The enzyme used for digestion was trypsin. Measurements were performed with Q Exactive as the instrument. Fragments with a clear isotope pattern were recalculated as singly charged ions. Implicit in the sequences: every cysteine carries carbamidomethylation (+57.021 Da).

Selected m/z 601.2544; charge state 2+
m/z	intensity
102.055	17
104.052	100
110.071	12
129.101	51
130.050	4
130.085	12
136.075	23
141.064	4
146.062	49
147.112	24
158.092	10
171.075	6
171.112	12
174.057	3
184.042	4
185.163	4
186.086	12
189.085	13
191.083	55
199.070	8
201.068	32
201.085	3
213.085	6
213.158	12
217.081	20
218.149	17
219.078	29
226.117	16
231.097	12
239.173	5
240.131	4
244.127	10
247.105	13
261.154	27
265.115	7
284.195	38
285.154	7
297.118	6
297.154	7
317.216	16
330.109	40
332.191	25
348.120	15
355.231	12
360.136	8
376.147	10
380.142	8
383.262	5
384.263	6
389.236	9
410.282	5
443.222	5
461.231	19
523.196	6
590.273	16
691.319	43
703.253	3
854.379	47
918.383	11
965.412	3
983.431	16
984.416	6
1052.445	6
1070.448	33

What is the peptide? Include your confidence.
{"MSEYTEEANK": "confident"}

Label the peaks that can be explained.
* 102.055 = Imm-E
* 104.052 = Imm-M
* 129.101 = y_1-H2O
* 130.085 = y_1-NH3
* 136.075 = Imm-Y
* 147.112 = y_1
* 158.092 = internal-AN-CO
* 186.086 = internal-AN
* 189.085 = internal-SE-CO
* 191.083 = a_2
* 199.070 = internal-SE-H2O
* 201.068 = b_2-H2O
* 201.085 = internal-EA
* 213.085 = internal-TE-H2O
* 217.081 = internal-SE
* 219.078 = b_2
* 231.097 = internal-TE
* 244.127 = y_2-NH3
* 247.105 = internal-YT-H2O
* 261.154 = y_2
* 265.115 = internal-YT
* 330.109 = b_3-H2O
* 332.191 = y_3
* 348.120 = b_3
* 360.136 = internal-TEE
* 380.142 = internal-SEY
* 443.222 = y_4-H2O
* 461.231 = y_4
* 523.196 = internal-EYTE
* 590.273 = y_5
* 691.319 = y_6
* 854.379 = y_7
* 965.412 = y_8-H2O
* 983.431 = y_8
* 1052.445 = y_9-H2O
* 1070.448 = y_9